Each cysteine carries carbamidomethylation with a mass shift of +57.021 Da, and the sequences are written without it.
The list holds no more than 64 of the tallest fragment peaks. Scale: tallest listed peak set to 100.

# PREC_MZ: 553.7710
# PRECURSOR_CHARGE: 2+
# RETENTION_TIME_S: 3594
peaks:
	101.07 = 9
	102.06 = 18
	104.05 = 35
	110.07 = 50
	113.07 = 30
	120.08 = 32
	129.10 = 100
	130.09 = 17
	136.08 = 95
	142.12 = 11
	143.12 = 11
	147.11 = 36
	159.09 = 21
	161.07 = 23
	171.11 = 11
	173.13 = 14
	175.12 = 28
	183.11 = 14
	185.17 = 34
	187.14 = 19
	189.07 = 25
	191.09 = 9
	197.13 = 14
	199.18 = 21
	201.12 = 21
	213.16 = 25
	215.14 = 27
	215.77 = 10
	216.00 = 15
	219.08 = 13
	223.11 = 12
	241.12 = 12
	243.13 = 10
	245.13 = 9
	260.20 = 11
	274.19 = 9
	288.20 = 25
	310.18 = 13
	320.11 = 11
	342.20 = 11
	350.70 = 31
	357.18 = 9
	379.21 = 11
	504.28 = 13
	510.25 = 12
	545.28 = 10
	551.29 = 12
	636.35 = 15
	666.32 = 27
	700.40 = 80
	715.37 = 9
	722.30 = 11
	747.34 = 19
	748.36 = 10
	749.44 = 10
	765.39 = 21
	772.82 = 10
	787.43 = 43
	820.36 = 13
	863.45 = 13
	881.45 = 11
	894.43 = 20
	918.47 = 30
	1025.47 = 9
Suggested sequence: GMMSPVTEVR
Probability correct: 99%
Alternatives: nothing close
Elemental formula: C45H79N13O15S2 | Monoisotopic mass: 1105.5260 Da | Precursor error: +1.3 ppm | Backbone bonds with an ion: 6 of 9 | Measured neutral mass: 1105.527 Da | Order taken from the database: G1-M2, P5-V6, T7-E8
Matched peaks: 175.12 -> y_1, 274.19 -> y_2, 504.28 -> y_4, 700.40 -> y_6, 350.70 -> y_6++, 787.43 -> y_7, 918.47 -> y_8, 189.07 -> b_2, 320.11 -> b_3, 161.07 -> a_2, 102.06 -> immonium E, 104.05 -> immonium M

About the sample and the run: The sample was prepared from Mus musculus. Sample conditions: genotype: wild type; health: healthy. Enzyme used for proteolysis: trypsin. MS2 spectra: HCD, acquired on Q Exactive HF-X.